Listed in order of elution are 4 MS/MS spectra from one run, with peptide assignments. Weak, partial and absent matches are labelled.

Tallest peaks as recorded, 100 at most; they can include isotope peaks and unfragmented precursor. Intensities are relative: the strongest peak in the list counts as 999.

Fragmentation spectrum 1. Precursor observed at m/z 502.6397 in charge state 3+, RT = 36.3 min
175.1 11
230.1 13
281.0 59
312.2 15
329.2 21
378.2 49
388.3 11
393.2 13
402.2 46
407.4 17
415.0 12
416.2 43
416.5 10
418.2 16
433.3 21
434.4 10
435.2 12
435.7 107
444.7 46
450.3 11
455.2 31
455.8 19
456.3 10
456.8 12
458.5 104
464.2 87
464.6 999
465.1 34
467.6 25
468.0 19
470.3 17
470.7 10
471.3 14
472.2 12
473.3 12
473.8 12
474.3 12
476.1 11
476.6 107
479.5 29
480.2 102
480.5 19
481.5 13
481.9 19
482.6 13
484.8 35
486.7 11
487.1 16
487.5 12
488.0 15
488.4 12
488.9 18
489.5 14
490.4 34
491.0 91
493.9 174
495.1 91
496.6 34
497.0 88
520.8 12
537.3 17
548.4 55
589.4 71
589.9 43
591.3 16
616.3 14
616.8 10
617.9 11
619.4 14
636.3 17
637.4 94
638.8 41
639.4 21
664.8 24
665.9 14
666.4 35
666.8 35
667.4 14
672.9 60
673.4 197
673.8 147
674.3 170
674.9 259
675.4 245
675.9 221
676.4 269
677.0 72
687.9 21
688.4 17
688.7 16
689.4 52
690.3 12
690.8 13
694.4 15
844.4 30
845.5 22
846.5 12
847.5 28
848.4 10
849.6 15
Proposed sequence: [+304.2071]-QSAPGK[+304.2071]PGR
Confidence in the match: moderate
Not ruled out: nothing close
Peaks accounted for:
329.2,y3
458.5,y6++
493.9,y7++
433.3,b1
589.4,b6++
666.4,b8++
497.0,parent-H2O+++

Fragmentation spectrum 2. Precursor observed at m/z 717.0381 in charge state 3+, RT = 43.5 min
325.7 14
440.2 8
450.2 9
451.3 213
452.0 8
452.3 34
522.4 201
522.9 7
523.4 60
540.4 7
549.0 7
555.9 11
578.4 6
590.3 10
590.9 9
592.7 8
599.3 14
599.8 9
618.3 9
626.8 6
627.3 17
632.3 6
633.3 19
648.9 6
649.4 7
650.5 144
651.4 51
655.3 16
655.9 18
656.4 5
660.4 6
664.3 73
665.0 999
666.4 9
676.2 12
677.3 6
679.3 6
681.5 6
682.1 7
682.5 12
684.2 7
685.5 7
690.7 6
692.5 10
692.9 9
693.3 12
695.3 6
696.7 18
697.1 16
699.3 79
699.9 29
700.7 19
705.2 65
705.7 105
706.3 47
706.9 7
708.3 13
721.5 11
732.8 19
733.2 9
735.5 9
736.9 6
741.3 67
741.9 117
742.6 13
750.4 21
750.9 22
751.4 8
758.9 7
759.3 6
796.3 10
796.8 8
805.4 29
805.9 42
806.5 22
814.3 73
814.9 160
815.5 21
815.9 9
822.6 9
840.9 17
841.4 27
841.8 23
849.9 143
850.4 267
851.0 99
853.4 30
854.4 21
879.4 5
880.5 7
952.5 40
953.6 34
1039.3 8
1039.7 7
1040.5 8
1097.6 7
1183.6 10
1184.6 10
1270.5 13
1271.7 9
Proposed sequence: no peptide assigned

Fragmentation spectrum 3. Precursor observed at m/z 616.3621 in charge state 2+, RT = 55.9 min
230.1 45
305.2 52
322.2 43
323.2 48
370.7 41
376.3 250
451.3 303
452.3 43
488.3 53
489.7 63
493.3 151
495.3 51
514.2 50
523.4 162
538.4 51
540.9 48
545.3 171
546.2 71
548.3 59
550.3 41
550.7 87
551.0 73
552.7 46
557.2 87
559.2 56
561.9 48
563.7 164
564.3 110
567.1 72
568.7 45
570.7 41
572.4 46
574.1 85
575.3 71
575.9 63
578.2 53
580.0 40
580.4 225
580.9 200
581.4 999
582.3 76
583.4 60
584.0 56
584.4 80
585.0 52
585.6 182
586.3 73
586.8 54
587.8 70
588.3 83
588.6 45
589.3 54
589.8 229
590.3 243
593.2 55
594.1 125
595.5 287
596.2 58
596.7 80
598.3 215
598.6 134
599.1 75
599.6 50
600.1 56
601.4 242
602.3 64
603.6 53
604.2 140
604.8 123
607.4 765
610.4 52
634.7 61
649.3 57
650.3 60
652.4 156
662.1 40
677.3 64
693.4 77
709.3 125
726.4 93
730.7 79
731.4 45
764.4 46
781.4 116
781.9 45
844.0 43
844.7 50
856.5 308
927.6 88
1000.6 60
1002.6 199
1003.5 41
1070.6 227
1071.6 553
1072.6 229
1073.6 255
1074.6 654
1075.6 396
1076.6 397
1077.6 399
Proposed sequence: none found

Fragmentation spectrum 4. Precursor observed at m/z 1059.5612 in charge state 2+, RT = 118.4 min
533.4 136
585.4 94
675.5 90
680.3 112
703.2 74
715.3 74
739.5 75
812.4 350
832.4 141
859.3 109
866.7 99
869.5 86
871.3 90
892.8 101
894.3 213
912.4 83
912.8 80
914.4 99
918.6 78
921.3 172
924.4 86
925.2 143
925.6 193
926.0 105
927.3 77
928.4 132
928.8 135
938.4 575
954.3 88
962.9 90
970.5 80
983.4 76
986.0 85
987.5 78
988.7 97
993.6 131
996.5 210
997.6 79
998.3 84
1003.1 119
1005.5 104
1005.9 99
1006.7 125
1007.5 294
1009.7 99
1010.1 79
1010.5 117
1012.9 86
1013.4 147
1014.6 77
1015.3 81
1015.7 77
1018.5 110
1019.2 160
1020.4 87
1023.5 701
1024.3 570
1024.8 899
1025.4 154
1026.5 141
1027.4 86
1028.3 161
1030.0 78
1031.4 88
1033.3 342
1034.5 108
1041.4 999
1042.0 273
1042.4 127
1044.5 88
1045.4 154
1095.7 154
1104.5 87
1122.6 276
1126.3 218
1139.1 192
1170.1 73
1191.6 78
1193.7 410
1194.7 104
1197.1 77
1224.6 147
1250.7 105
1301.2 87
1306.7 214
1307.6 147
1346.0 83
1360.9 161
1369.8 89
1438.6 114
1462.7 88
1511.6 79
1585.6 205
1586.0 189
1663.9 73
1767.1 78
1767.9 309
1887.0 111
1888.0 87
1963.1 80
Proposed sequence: unidentified

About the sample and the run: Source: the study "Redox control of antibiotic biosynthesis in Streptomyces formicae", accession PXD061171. The sample derives from Streptomyces formicae. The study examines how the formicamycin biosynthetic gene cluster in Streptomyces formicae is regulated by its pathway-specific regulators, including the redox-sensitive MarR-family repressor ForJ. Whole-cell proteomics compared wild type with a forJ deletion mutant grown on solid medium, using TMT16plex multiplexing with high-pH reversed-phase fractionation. Biomass from SFM agar (5 days, cellophane) lysed in SDS, chloroform/methanol precipitation, trypsin digestion in SDC, TMT16plex labelling, pooled, high-pH reversed-phase fractionation, LC-MS/MS on Orbitrap Eclipse. Proteins were cut into peptides with trypsin. Peptides were fragmented with CID and the spectra were recorded on Orbitrap Eclipse. Expect fragment mass errors of up to 0.5 m/z.